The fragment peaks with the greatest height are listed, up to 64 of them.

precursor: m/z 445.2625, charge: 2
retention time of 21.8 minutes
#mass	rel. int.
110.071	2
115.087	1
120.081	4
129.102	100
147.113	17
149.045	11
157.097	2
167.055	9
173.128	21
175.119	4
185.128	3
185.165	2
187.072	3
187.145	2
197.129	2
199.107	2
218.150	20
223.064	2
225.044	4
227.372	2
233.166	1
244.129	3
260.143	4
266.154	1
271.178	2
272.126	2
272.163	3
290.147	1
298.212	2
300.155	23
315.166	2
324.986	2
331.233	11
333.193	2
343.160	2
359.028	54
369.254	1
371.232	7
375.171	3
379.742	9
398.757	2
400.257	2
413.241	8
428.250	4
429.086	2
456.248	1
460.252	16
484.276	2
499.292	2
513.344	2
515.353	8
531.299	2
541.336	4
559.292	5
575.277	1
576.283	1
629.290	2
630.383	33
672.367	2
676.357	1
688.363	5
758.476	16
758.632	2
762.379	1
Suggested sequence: MKDAIIAK 99%
PTMs: none
Formula: C39H72N10O11S
Matched intensity: 58%
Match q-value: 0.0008
Protein: Programmed cell death 6-interacting protein (PDCD6IP, Q8WUM4)
Precursor neutral mass: 888.510 Da
Stretches of unproven order: A4-I5
Fragment assignments:
129.102 y1-H2O
147.113 y1
218.150 y2
260.143 b2
298.212 int(AII)
300.155 int(DAI)
315.166 int(KDA)
331.233 y3
371.232 y7-NH3(2+)
375.171 b3
379.742 y7(2+)
413.241 int(DAII)
428.250 int(KDAI)
515.353 y5
531.299 a5
559.292 b5
630.383 y6
758.476 y7

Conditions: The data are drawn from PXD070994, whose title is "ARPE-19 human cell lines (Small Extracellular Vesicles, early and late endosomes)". This one is from Homo sapiens. Conditions of this sample: strain: ARPE-19; material: small extracellular vesicles. The proteins had been digested by trypsin. Acquired on Q Exactive HF.